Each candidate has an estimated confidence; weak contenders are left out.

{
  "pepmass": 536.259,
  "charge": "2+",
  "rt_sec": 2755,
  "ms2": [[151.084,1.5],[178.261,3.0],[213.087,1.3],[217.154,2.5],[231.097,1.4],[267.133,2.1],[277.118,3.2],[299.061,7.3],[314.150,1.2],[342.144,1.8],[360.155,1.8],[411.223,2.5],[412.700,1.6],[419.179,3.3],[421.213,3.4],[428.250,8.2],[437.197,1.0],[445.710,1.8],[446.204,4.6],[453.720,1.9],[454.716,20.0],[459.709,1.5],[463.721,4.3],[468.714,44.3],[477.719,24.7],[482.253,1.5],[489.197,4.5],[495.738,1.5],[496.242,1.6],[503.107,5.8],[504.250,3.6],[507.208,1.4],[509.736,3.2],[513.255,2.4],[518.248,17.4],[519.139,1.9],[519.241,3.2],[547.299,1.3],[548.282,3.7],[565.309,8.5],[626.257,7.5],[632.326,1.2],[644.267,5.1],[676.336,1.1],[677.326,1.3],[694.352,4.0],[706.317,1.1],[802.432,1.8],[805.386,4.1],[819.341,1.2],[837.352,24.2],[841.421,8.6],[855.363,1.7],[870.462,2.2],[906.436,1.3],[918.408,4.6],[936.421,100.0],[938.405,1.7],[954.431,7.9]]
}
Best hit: ETFEHPNVV
Match confidence: very high
Could also be: none found
Chemical formula: C48H70N12O16
Bonds covered: 6 of 8
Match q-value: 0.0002
Source protein: Cyclin-dependent kinase 6 (CDK6, Q00534)
Protein positions: 69-77
Order not shown by the fragments: E1-T2, P6-N7
Matched peaks:
b2-H2O	213.09
y2	217.15
b2	231.10
int. FE	277.12
b3-H2O	360.16
y4-NH3	411.22
y7-NH3 2+	412.70
b7-H2O 2+	419.18
y7 2+	421.21
y4	428.25
b8-H2O 2+	468.71
b8 2+	477.72
b4-H2O	489.20
b4	507.21
y5-NH3	548.28
y5	565.31
b5-H2O	626.26
b5	644.27
y6-H2O	676.34
y6-NH3	677.33
y6	694.35
b7-H2O	837.35
y7	841.42
b7	855.36
b8-H2O	936.42
b8	954.43

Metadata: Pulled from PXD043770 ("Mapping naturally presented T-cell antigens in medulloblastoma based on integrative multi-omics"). Material from Homo sapiens was analysed. The spectra come from peptides that were not subjected to protease digestion. Precursors were fragmented using CID; instrument: Orbitrap Fusion Lumos.